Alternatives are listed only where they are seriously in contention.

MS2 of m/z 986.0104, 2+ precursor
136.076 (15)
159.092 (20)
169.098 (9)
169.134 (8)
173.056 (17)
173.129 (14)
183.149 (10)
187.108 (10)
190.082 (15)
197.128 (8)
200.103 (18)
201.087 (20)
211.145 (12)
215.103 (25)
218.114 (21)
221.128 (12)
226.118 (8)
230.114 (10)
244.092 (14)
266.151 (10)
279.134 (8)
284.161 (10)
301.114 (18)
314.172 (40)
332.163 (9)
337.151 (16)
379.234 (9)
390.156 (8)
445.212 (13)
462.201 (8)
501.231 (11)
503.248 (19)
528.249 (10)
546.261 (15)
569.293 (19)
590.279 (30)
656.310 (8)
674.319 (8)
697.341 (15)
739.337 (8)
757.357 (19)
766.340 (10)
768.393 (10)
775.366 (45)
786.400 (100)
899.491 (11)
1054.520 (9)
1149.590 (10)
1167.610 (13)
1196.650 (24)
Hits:
1) DVVMTQTPLSLPVSLGDQA, probability 99%
Modified residues: none
Chemical formula: C85H143N21O30S
Calculated mass: 1970.0030 Da
Precursor mass error: +1.6 ppm
Matched intensity: 77%
Cleavages seen: 11 of 18
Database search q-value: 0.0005
Order not shown by the fragments: D1-V2, P8-S10, P12-V13, L15-D17, Q18-A19
Interpreted peaks:
mz,ion
169.134,internal PV-CO
173.056,internal GD
183.149,internal PL-CO
187.108,a2+
197.128,internal PV
200.103,y2-H2O+
201.087,y2-NH3+
211.145,internal PL
215.103,b2+
218.114,y2+
230.114,internal TQ
244.092,internal DQ
266.151,internal PVS-H2O
284.161,internal PVS
301.114,internal GDQ
314.172,b3+
332.163,internal VMT
445.212,b4+
462.201,internal MTQT
503.248,y5+
528.249,b5-H2O+
546.261,b5+
569.293,internal PVSLGD
590.279,y6+
656.310,b6-H2O+
674.319,b6+
757.357,b7-H2O+
768.393,y8-H2O+
775.366,b7+
786.400,y8+
899.491,y9+
1054.520,b10-H2O+
1167.610,b11-H2O+
1196.650,y12+

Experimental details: In terms of species, the sample is from Mus musculus. Digestion was done with trypsin. These spectra were measured on Q Exactive.